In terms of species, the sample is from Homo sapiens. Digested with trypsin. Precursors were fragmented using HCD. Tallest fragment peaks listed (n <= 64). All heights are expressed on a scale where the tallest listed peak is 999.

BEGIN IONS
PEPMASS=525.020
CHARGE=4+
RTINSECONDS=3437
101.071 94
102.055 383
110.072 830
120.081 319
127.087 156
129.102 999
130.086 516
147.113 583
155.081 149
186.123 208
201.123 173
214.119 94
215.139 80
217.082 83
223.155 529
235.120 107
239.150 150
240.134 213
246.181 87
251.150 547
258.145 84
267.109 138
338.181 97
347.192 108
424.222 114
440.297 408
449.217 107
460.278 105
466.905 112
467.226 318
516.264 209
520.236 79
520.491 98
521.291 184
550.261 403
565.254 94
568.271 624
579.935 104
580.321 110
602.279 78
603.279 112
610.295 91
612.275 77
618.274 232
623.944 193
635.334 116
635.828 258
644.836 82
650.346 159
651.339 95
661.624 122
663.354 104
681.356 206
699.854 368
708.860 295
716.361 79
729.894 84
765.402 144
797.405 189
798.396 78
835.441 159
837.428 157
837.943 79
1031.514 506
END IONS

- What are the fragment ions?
  147.113 = y1, 246.181 = y2, 521.291 = y5, 797.405 = y7, 1031.514 = y9, 516.264 = y9^2, 708.860 = y12^2, 765.402 = y13^2, 251.150 = b2, 338.181 = b3, 467.226 = b4, 568.271 = b5, 681.356 = b6, 129.102 = y1-H2O, 130.086 = y1-NH3, 635.334 = y11-H2O^2, 635.828 = y11-NH3^2, 699.854 = y12-H2O^2, 449.217 = b4-H2O, 550.261 = b5-H2O, 663.354 = b6-H2O, 223.155 = a2, 201.123 = internal IS, 215.139 = internal TL, 217.082 = internal SE, 235.120 = internal PH, 101.071 = imm Q, 102.055 = imm E, 110.072 = imm H, 120.081 = imm F

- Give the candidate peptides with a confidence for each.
  * HISETLEQKPHFESSTVK, 0.99

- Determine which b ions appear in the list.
  b2, b3, b4, b5 and b6.

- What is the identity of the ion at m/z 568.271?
  m/z 568.271 represents b5, namely the first 5 residues (HISET), charge 1+.